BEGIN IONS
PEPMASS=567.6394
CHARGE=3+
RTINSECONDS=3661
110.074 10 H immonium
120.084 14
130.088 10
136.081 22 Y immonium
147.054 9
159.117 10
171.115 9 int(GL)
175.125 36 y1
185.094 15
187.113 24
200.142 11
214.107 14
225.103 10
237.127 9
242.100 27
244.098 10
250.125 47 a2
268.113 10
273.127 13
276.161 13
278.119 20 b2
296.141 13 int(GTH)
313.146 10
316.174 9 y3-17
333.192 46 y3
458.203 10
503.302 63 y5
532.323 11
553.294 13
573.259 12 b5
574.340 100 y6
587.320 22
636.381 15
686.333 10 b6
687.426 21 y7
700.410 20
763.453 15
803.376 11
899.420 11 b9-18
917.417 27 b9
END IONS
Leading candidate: NYGTHISSGPLAGLSAR
Estimated confidence: 99%
Modified residues: none; Mass error: +18.9 ppm; Matched intensity: 58%; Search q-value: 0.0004; Order taken from the database: N1-Y2, G3-H5, S7-G9, G13-L14, S15-A16

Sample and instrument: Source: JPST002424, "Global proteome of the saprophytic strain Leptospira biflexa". Recorded for this sample: organism: Leptospira biflexa; strain: serovar Patoc strain Patoc 1 (Paris); fraction: gel section 9. Digestion protease: trypsin. Instrument = Q Exactive.